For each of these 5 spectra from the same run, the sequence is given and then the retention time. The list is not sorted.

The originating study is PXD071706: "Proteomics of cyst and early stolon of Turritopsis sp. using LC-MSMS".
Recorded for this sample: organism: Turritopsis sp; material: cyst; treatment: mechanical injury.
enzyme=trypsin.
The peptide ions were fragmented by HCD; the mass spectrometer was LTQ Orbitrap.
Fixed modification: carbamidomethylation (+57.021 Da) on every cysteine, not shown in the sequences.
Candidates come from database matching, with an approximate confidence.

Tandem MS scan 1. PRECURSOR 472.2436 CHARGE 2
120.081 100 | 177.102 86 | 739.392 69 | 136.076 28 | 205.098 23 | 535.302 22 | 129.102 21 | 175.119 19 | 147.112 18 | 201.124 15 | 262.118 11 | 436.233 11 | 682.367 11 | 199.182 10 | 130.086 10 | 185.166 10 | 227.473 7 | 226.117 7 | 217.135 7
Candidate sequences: {"GFGFVNFR": "99%"}
Peaks accounted for: {"120.081": "imm(F)", "175.119": "y1", "177.102": "a2", "205.098": "b2", "262.118": "b3", "436.233": "y3", "535.302": "y4", "682.367": "y5", "739.392": "y6"}
RT (min): 47.1

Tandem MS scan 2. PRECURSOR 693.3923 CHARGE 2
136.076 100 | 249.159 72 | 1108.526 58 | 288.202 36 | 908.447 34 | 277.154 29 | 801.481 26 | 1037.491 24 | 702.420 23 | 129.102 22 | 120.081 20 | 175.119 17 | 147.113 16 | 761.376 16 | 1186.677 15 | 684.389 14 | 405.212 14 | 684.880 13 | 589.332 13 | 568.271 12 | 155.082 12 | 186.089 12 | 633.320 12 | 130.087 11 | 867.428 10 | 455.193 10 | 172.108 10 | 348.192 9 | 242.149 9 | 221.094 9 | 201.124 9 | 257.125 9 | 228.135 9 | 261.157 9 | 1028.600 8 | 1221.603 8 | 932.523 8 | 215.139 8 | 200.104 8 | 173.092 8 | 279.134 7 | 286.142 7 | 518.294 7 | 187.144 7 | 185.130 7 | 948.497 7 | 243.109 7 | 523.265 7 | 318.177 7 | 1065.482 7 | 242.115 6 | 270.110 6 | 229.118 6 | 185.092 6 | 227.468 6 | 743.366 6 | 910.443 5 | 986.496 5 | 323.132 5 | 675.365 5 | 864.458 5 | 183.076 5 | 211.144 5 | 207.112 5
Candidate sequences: {"QASANIVISLAGNK": "99%"}
Peaks accounted for: {"129.102": "y1-18", "130.087": "y1-17", "147.113": "y1", "172.108": "a2", "183.076": "b2-17", "200.104": "b2", "242.149": "int. LAG", "243.109": "int. AGN", "261.157": "y2", "270.110": "b3-17", "318.177": "y3", "455.193": "b5-17", "568.271": "b6-17", "589.332": "y6", "684.389": "p-18^2", "684.880": "p-17^2", "702.420": "y7", "801.481": "y8", "1028.600": "y10", "1186.677": "y12"}
RT (min): 41.0

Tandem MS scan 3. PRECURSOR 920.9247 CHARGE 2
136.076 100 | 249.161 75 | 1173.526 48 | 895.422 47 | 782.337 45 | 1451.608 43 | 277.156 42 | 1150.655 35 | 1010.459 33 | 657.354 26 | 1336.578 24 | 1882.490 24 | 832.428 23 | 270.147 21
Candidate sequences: {"YIIDYYDIGDENGYK": "99%"}
Peaks accounted for: {"136.076": "imm(Y)", "249.161": "a2", "277.156": "b2", "782.337": "y7", "895.422": "y8", "1010.459": "y9", "1336.578": "y11", "1451.608": "y12"}
RT (min): 51.4

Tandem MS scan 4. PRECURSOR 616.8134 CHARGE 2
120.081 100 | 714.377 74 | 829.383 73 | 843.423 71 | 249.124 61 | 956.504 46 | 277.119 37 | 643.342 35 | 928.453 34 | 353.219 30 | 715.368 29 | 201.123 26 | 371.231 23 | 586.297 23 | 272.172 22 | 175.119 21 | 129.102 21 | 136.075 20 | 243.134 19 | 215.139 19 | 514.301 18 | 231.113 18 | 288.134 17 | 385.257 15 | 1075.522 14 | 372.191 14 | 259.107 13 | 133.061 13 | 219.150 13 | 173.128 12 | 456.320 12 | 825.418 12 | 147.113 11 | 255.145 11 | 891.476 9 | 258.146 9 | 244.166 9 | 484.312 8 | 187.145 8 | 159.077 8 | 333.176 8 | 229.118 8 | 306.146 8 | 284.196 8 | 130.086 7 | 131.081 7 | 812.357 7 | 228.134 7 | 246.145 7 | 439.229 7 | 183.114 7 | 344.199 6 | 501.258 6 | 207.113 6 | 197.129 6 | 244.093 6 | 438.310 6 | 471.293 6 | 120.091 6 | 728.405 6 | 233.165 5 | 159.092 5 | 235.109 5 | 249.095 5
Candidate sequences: {"EFLEAEELPR": "99%"}
Peaks accounted for: {"120.081": "imm(F)", "175.119": "y1", "215.139": "int. LE-28", "243.134": "int. LE", "249.124": "a2", "255.145": "y2-17", "259.107": "b2-18", "272.172": "y2", "277.119": "b2", "372.191": "b3-18", "385.257": "y3", "514.301": "y4", "643.342": "y5", "714.377": "y6", "825.418": "y7-18", "843.423": "y7", "956.504": "y8"}
RT (min): 42.3

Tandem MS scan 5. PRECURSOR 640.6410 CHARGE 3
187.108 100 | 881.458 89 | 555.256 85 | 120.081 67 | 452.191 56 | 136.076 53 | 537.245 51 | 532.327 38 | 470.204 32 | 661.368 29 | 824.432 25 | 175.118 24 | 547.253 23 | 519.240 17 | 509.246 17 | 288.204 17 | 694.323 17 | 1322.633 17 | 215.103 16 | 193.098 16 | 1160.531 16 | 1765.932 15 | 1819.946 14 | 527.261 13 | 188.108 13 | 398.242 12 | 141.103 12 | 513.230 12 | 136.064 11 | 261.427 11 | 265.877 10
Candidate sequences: {"DVPASGAYFMGYEMLLR": "99%"}
Peaks accounted for: {"120.081": "imm(F)", "136.076": "imm(Y)", "175.118": "y1", "187.108": "a2", "215.103": "b2", "288.204": "y2", "532.327": "y4", "547.253": "int. PASGAY", "661.368": "y5", "824.432": "y6", "881.458": "y7", "1322.633": "y10"}
RT (min): 67.0